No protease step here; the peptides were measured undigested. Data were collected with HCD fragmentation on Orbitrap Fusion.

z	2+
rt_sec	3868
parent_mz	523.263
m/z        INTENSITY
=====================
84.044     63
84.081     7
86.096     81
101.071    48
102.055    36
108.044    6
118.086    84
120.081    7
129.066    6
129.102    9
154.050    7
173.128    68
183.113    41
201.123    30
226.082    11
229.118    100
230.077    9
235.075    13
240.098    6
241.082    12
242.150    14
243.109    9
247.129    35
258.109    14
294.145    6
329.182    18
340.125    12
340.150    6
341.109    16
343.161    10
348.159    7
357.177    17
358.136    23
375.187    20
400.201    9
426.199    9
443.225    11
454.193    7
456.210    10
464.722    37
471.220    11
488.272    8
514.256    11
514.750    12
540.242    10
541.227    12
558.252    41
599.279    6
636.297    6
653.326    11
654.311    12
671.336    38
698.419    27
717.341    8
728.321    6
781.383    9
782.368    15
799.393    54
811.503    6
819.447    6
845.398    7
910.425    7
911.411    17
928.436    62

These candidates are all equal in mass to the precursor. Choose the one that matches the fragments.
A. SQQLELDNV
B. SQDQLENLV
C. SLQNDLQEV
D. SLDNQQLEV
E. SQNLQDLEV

SLQNDLQEV, listed as C. For the b and y ions, the match counts are 2 for A, 2 for B, 13 for C, 8 for D and 5 for E.

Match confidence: 99%
Fragment annotation: y2-H2O (229.118), y1 (118.086), imm(L/I) (86.096), a2 (173.128), imm(E-H2O) (84.044), b8 (928.436), b7 (799.393), imm(Q) (101.071), b2-H2O (183.113), b5 (558.252), b6 (671.336), imm(E) (102.055), y2 (247.129), b2 (201.123), QND internal (358.136), y3 (375.187), b3 (329.182), b8-NH3 (911.411), y3-H2O (357.177), b7-NH3 (782.368), LQ internal (242.150), QE internal (258.109), b6-NH3 (654.311), precursor-NH3^2+ (514.750), b5-NH3 (541.227), precursor-H2O^2+ (514.256), LQND internal (471.220), b6-H2O (653.326), b4 (443.225), b5-H2O (540.242), NDL internal (343.161), QN internal (243.109), b7-H2O (781.383), ND internal (230.077), b4-NH3 (426.199), y4 (488.272), y6 (717.341), b8-H2O (910.425), y7 (845.398), QE-H2O internal (240.098)